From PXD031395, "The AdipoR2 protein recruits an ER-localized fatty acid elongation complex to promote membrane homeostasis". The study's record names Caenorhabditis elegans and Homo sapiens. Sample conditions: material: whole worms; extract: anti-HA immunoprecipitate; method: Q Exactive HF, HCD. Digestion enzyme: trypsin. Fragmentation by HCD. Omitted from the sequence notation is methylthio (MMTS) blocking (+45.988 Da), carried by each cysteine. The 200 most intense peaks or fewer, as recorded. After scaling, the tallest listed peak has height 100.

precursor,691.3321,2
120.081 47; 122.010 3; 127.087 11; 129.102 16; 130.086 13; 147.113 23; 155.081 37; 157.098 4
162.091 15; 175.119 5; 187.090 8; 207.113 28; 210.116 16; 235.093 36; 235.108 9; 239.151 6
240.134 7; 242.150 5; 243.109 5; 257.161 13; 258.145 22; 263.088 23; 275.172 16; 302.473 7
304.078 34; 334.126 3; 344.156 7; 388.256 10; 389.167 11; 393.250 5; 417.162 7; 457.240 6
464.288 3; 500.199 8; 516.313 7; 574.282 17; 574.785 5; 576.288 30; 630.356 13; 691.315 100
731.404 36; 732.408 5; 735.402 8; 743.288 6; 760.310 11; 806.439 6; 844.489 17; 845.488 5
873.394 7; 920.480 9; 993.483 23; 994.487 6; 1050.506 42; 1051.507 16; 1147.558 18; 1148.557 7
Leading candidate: FSPGCLTNQIQK
Certainty: confident, 99%
Modified residues: only the fixed ones; Molecular formula: C59H96N16O18S2; Error: -2.4 ppm; Intensity explained: 68%; Bonds covered: 10 of 11; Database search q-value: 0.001; Taxon: Caenorhabditis elegans; Observed mass: 1380.650 Da; Stretches of unproven order: F1-S2
Peak annotations: 147.113 -> y1, 275.172 -> y2, 388.256 -> y3, 516.313 -> y4, 630.356 -> y5, 731.404 -> y6, 844.489 -> y7, 993.483 -> y8, 1050.506 -> y9, 1147.558 -> y10, 574.282 -> y10++, 235.108 -> b2, 129.102 -> y1-H2O, 130.086 -> y1-NH3, 257.161 -> y2-H2O, 258.145 -> y2-NH3, 207.113 -> a2, 127.087 -> internal PG-CO, 155.081 -> internal PG, 235.093 -> internal CL-CO, 242.150 -> internal QI, 243.109 -> internal NQ, 263.088 -> internal CL, 304.078 -> internal PGC, 344.156 -> internal TNQ, 417.162 -> internal PGCL, 457.240 -> internal LTNQ, 120.081 -> F immonium, 574.785 -> y10++ iso1, 732.408 -> y6 iso1, 845.488 -> y7 iso1, 994.487 -> y8 iso1, 1051.507 -> y9 iso1, 1148.557 -> y10 iso1